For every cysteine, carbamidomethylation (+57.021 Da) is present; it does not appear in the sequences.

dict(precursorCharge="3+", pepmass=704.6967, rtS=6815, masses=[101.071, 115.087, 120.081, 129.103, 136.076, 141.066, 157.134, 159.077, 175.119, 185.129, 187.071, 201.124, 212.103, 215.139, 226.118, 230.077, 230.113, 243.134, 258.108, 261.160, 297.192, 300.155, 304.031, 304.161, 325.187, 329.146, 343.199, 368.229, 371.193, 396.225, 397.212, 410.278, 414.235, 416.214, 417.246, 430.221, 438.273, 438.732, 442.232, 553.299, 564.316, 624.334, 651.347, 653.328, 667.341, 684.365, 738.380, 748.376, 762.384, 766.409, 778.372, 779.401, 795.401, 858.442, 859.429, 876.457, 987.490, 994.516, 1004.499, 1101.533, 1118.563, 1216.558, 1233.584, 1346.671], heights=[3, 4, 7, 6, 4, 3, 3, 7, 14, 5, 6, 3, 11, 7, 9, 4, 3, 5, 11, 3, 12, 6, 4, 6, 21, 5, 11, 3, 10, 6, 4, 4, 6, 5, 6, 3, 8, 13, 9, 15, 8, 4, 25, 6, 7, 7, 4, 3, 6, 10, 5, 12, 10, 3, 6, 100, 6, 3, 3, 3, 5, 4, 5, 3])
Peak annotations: y1 = 175.119; y2 = 304.161; y3 = 417.246; y4 = 564.316; y5 = 651.347; y6 = 779.401; y7 = 876.457; y7++ = 438.732; y9 = 1118.563; y10 = 1233.584; y11 = 1346.671; b2 = 187.071; b3 = 258.108; b4 = 371.193; b5 = 442.232; b8 = 653.328; b9 = 766.409; b11 = 994.516; y6-NH3 = 762.384; y7-H2O = 858.442; y7-NH3 = 859.429; y7-NH3++ = 430.221; y8-NH3 = 987.490; y9-NH3 = 1101.533; y10-NH3 = 1216.558; a2 = 159.077; a3 = 230.113; a4 = 343.199; a5 = 414.235; int AI-CO = 157.134; int AI = 185.129; int PGG = 212.103; int LE-CO = 215.139; int QP = 226.118; int DN = 230.077; int LE = 243.134; int FL = 261.160; int N[Deamidated]AI = 300.155; int PGGI = 325.187; int PGGIL = 438.273; int PGGILD = 553.299; immonium Q = 101.071; immonium F = 120.081
Best hit: AN[Deamidated]AIAPGGILDNQPQSFLER [98%]
Modifications: deamidation on N2
Matched intensity: 80%
Bonds covered: 15 of 19
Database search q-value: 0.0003
Species: Helicobacter cinaedi
Residues the ladder does not order: A1-N2, P6-G8, N12-Q13

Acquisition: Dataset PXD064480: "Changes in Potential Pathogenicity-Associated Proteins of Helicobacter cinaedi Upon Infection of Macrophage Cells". The sample under study is from Helicobacter cinaedi CCUG 18818 = ATCC BAA-847. Proteome of Helicobacter cinaedi strain BAA-847 was profiled under standard culture conditions and after 24 h infection of M1-type macrophages derived from donor blood, to find proteins linked to pathogenicity and foam cell formation. Experimental condition: strain: ATCC BAA-847. Cleaved with trypsin. Recorded on Q Exactive HF.